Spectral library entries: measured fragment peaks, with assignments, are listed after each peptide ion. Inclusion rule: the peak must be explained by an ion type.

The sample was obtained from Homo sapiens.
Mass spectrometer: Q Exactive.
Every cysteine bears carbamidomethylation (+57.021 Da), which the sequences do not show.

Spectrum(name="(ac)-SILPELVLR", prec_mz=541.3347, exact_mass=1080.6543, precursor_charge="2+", mz=[86.097, 102.055, 175.119, 183.149, 199.108, 199.180, 209.092, 211.144, 215.139, 227.103, 227.175, 243.133, 324.229, 340.187, 356.218, 363.728, 387.270, 500.354, 629.396, 726.448], intensity=[100.0, 5.3, 9.8, 8.7, 2.7, 98.9, 4.5, 9.7, 4.2, 5.0, 52.1, 8.6, 4.0, 3.9, 6.0, 25.6, 11.6, 12.3, 8.0, 84.1], ann=["imm(L/I)", "a1+", "y1+", "int. LP-CO", "int. PE-CO", "int. IL-CO", "int. PE-H2O", "int. LP", "a2+", "int. PE", "int. IL", "b2+", "int. ILP", "int. LPE", "b3+", "y6++", "y3+", "y4+", "y5+", "y6+"])
Reliability: almost certain

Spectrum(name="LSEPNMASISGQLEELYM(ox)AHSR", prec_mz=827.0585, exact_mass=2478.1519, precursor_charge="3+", mz=[173.128, 175.118, 183.112, 201.122, 212.102, 217.081, 262.150, 312.155, 343.141, 399.208, 470.248, 725.335, 736.864, 768.859, 780.344, 868.922, 893.425, 904.435, 969.973, 1022.480, 1075.503, 1075.999, 1151.509, 1264.616, 1536.719], intensity=[74.5, 69.8, 65.1, 45.2, 60.2, 54.0, 60.3, 64.0, 47.8, 55.0, 64.9, 48.6, 56.9, 56.5, 100.0, 78.5, 52.0, 46.6, 45.0, 45.9, 43.2, 66.9, 77.5, 42.1, 45.0], ann=["a2+", "y1+", "b2-H2O+", "b2+", "int. PN", "int. SE", "y2+", "b3-H2O+", "int. PNM", "y3+", "y4+", "y12++", "y13-CH4SO++", "y13++", "y6+", "y15++", "y7+", "y16++", "y17++", "y8+", "y19++", "y19++ M+1", "y9+", "y10+", "y13+"])
Reliability: almost certain

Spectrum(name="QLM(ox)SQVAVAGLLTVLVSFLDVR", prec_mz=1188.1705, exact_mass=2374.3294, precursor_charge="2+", mz=[175.119, 242.150, 261.124, 274.187, 372.158, 476.218, 586.268, 587.242, 604.280, 686.322, 736.400, 948.550, 1148.667, 1179.187, 1261.764, 1431.866, 1502.889, 1601.976, 1672.990, 1772.058], intensity=[29.8, 17.4, 18.2, 100.0, 39.5, 24.1, 29.9, 25.5, 17.3, 42.4, 25.4, 21.1, 33.3, 17.5, 27.4, 82.3, 70.9, 32.3, 78.1, 41.7], ann=["y1+", "b2+", "int. LM(ox)", "y2+", "b3-NH3+", "b4+", "b5-H2O+", "b5-NH3+", "b5+", "b6-NH3+", "y6+", "y8+", "y10+", "precursor-H2O++", "y11+", "y13+", "y14+", "y15+", "y16+", "y17+"])
Reliability: almost certain